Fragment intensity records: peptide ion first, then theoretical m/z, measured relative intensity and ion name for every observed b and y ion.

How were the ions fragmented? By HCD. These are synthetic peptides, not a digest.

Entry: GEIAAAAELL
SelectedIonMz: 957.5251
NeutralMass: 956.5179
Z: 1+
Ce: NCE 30
132.102 (80) "y1", 187.071 (200) "b2", 245.186 (220) "y2", 300.155 (739) "b3"
371.193 (629) "b4", 442.230 (779) "b5", 445.266 (50) "y4", 513.267 (999) "b6"
584.304 (669) "b7", 713.346 (679) "b8", 826.430 (100) "b9"
$$$$

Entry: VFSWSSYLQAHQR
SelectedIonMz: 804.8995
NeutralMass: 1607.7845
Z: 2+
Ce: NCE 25
175.119 (180) "y1", 247.144 (220) "b2", 303.178 (190) "y2", 334.176 (170) "b3"
440.236 (230) "y3", 511.274 (280) "y4", 545.275 (130) "y9(2+)", 607.287 (40) "b5"
638.315 (340) "y10(2+)", 639.332 (410) "y5", 681.831 (999) "y11(2+)", 752.416 (370) "y6"
755.365 (480) "y12(2+)", 915.480 (310) "y7", 1002.512 (480) "y8", 1089.544 (689) "y9"
1275.623 (190) "y10", 1306.621 (140) "b11", 1362.655 (330) "y11"
$$$$

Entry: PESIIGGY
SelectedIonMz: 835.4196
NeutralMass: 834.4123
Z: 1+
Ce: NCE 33
182.081 (30) "y1", 227.103 (430) "b2", 239.103 (60) "y2", 296.124 (440) "y3"
314.135 (999) "b3", 409.208 (739) "y4", 427.219 (769) "b4", 522.292 (100) "y5"
540.303 (140) "b5", 597.324 (20) "b6", 654.346 (20) "b7"
$$$$

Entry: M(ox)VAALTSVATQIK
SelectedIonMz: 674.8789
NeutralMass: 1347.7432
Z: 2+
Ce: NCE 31
147.113 (150) "y1", 247.111 (899) "b2", 260.197 (80) "y2", 318.148 (999) "b3"
388.255 (90) "y3", 389.185 (460) "b4", 489.303 (200) "y4", 502.269 (120) "b5"
560.340 (270) "y5", 603.317 (40) "b6", 659.409 (120) "y6", 746.441 (310) "y7"
847.488 (769) "y8", 860.455 (10) "b9", 960.572 (410) "y9", 1031.609 (519) "y10"
1102.647 (759) "y11", 1201.715 (40) "y12"
$$$$

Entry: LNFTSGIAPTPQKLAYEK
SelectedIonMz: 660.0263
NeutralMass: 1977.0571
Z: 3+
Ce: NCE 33
147.113 (170) "y1", 228.134 (999) "b2", 276.155 (100) "y2", 375.203 (90) "b3"
439.219 (150) "y3", 476.250 (20) "b4", 488.777 (380) "y8(2+)", 510.256 (130) "y4"
539.301 (60) "y9(2+)", 587.827 (250) "y10(2+)", 620.304 (30) "b6", 623.340 (509) "y5"
679.888 (30) "y12(2+)", 708.398 (170) "y13(2+)", 733.388 (20) "b7", 751.435 (120) "y6"
751.914 (280) "y14(2+)", 802.438 (230) "y15(2+)", 804.425 (50) "b8", 875.972 (120) "y16(2+)"
879.493 (40) "y7", 932.994 (40) "y17(2+)", 976.546 (539) "y8", 1077.594 (100) "y9"
1099.578 (40) "b11", 1174.647 (759) "y10", 1245.684 (290) "y11", 1358.768 (20) "y12"
1415.789 (30) "y13", 1502.821 (30) "y14", 1603.869 (20) "y15"
$$$$

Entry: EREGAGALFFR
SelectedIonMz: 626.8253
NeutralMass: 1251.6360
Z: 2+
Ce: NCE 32
175.119 (420) "y1", 286.151 (130) "b2", 322.187 (80) "y2", 336.159 (10) "b7(2+)"
392.701 (20) "b8(2+)", 415.194 (60) "b3", 466.235 (10) "b9(2+)", 469.256 (110) "y3"
543.252 (20) "b5", 562.304 (999) "y10(2+)", 582.340 (100) "y4", 600.274 (30) "b6"
653.377 (60) "y5", 671.311 (140) "b7", 710.398 (250) "y6", 781.436 (90) "y7"
784.395 (270) "b8", 838.457 (280) "y8", 931.463 (220) "b9", 967.500 (310) "y9"
1078.532 (110) "b10"
$$$$